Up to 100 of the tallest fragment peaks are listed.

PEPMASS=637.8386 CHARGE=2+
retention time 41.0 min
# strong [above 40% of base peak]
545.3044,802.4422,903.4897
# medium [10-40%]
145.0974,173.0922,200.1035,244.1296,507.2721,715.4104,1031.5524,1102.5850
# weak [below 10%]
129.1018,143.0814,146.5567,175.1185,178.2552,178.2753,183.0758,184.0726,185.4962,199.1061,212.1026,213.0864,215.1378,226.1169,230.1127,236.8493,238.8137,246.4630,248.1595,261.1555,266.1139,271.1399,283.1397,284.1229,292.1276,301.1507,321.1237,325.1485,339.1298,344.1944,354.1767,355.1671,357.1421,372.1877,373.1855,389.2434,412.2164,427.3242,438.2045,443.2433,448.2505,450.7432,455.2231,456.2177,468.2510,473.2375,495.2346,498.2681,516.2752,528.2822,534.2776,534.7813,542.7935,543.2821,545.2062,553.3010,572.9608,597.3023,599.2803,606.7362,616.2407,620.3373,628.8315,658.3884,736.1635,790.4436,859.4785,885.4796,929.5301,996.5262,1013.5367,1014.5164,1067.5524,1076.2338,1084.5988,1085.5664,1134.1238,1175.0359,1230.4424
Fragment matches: y1 +R = 175.1185, y4 +SSV = 448.2505, y5 +P = 545.3044, y6 +L = 658.3884, y7 +G = 715.4104, y8 +S = 802.4422, y9 +T = 903.4897, y10 +Q = 1031.5524, y10(2+) = 516.2752, y11 +A = 1102.5850, b2 +TA = 173.0922, b3 +A = 244.1296, b4 +Q = 372.1877, b5 +T = 473.2375, y3-NH3 = 344.1944, y5-NH3 = 528.2822, y9-H2O = 885.4796, y9-H2O(2+) = 443.2433, y10-H2O = 1013.5367, y10-NH3 = 1014.5164, y10-H2O(2+) = 507.2721, y11-NH3 = 1085.5664, y11-H2O(2+) = 542.7935, y11-NH3(2+) = 543.2821, b3-H2O = 226.1169, b4-H2O = 354.1767, b5-H2O = 455.2231, b7-H2O = 599.2803, a2 = 145.0974, precursor-H2O(2+) = 628.8315, int. AA = 143.0814, int. AQ = 200.1035, int. QT-H2O = 212.1026, int. QT = 230.1127, int. AAQ = 271.1399, int. AQT-H2O = 283.1397, int. AQT = 301.1507
Interpretation: TAAQTSGLPSSVR
Confidence in the match: confident
Could also be: n/a
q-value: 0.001
Precursor neutral mass: 1273.663 Da
Order taken from the database: T1-A2, S10-V12

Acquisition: The analysed material came from Homo sapiens. Recorded for this sample: clinical group: acute myeloid leukemia; extract: HLA-bound peptides (immunoprecipitation). Digestion: none; peptides measured without protease treatment. Fragmentation = HCD.